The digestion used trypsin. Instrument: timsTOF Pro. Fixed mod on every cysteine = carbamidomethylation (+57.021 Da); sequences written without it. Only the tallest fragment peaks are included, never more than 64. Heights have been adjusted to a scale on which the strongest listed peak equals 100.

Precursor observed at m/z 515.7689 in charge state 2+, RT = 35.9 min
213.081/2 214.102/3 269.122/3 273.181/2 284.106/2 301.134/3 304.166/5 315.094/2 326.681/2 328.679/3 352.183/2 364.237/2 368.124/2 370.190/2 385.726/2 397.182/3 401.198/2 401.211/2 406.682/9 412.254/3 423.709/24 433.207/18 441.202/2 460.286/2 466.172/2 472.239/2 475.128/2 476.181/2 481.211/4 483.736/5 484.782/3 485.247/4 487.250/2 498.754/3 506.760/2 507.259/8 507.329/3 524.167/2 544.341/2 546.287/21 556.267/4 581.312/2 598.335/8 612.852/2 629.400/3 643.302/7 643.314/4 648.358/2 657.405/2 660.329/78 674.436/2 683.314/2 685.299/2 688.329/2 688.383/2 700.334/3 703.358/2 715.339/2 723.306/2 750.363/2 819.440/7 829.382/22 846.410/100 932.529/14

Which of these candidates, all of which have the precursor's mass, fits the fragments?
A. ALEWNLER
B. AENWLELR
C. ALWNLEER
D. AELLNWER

Answer: C
Series b and y, matched ions: 3 for A, 0 for B, 8 for C and 1 for D.

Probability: 0.99
Ions assigned: [(846.41, "y6"), (660.33, "y5"), (423.71, "y6^2+"), (829.38, "y6-NH3"), (546.29, "y4"), (433.21, "y3"), (507.26, "p-NH3^2+"), (598.34, "b5"), (643.30, "y5-NH3"), (304.17, "y2"), (485.25, "b4"), (506.76, "p-H2O^2+"), (581.31, "b5-NH3")]